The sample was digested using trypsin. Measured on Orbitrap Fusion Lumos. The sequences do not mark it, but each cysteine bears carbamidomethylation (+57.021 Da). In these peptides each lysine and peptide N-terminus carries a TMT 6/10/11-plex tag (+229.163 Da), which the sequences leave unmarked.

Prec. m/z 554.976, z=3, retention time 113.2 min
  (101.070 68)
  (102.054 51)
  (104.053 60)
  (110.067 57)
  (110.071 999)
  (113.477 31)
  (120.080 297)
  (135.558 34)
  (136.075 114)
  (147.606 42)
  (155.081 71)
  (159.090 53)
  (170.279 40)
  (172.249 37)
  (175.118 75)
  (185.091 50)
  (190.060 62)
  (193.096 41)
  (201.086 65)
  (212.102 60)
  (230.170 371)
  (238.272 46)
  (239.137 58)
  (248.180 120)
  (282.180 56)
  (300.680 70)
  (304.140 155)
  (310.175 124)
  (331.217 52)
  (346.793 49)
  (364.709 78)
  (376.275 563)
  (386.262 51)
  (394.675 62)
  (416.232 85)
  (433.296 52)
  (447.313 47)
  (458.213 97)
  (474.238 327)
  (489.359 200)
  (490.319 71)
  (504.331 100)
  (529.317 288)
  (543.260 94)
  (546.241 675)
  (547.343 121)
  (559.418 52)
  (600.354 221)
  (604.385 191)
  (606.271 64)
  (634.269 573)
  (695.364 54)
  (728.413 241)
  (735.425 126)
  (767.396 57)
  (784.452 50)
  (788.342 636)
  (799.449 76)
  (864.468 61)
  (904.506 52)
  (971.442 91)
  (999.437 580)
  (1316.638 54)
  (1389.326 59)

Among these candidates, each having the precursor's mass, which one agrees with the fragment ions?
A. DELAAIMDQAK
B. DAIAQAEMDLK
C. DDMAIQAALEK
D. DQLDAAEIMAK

B fits best. For the b and y ions, the match counts are 3 for A, 10 for B, 1 for C and 2 for D.

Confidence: high
Peak labels:
376.275: y1 +K
489.359: y2 +L
604.385: y3 +D
735.425: y4 +M
864.468: y5 +E
416.232: b2 +DA
529.317: b3 +I
600.354: b4 +A
728.413: b5 +Q
799.449: b6 +A
101.070: imm(Q)
102.054: imm(E)
104.053: imm(M)
230.170: cleaved tag